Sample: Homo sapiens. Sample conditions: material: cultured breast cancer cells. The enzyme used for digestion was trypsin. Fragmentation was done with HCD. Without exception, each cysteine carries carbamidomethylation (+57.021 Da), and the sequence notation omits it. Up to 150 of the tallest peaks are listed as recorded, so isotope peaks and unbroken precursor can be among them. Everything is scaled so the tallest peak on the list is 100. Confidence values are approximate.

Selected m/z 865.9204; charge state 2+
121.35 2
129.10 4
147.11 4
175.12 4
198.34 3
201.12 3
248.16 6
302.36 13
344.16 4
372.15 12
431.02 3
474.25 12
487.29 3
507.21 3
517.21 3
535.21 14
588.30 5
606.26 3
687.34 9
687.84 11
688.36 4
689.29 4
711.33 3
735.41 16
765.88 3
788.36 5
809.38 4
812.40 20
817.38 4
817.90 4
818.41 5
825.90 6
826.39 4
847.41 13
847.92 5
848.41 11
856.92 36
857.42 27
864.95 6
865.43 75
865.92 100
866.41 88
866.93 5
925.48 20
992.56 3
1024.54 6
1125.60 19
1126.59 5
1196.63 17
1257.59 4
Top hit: [+42.0106]-ASGNYATVISHNPETK (confidence 0.99)
Modifications: acetylation on the N-terminus
Chemical formula: C74H115N21O27
Bond coverage: 11 of 15
Protein's organism: Homo sapiens
Fragment assignments:
147.11 y1
248.16 y2
474.25 y4
588.30 y5
812.40 y7
925.48 y8
1024.54 y9
1125.60 y10
1196.63 y11
765.88 y14++
372.15 b4
535.21 b5
606.26 b6
1257.59 b12
129.10 y1-H2O
517.21 b5-H2O
689.29 b7-H2O
788.36 b8-H2O
344.16 a4
856.92 prec-H2O++
865.92 prec++
201.12 TV internal
857.42 prec-H2O++ isotope